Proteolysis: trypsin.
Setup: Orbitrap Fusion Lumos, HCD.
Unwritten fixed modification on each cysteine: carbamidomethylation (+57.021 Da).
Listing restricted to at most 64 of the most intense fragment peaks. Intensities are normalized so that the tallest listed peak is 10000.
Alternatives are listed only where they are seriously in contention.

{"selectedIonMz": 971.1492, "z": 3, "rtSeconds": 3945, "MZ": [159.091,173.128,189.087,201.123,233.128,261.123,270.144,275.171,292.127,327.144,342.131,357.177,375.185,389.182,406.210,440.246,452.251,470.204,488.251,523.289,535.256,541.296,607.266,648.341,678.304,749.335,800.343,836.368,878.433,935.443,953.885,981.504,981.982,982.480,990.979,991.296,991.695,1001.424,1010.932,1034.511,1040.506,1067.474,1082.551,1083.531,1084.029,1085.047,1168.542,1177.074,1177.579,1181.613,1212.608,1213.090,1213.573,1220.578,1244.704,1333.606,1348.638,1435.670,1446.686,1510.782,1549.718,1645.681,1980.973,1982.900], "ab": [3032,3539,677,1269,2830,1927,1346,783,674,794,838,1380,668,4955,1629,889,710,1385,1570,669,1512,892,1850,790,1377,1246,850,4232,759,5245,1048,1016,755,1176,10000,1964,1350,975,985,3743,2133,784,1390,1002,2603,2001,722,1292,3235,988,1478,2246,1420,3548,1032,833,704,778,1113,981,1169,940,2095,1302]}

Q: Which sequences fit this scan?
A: TSVSLAWSVPEDEGGSKVTGYLIEMQK 99%

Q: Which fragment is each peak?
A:
159.091,imm(W)
173.128,internal SL-CO
189.087,b2
201.123,internal SL
270.144,b3-H2O
275.171,y2
342.131,internal PED
357.177,b4-H2O
375.185,b4
389.182,y3-NH3
406.210,y3
535.256,y4
541.296,b6-H2O
648.341,y5
981.504,y8
981.982,y18-H2O 2+
982.480,y18-NH3 2+
990.979,y18 2+
1040.506,y19 2+
1082.551,y9
1084.029,y20 2+
1168.542,y21-NH3 2+
1177.074,y21 2+
1177.579,y21 2+ iso1
1181.613,y10
1212.608,y22 2+
1510.782,y14
1980.973,y18

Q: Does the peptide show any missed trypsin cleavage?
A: Yes: after K17 (1 in all).

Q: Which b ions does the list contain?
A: b2 and b4.

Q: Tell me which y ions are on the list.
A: y2, y3, y4, y5, y8, y9, y10, y14, y18, y19, y20, y21 and y22.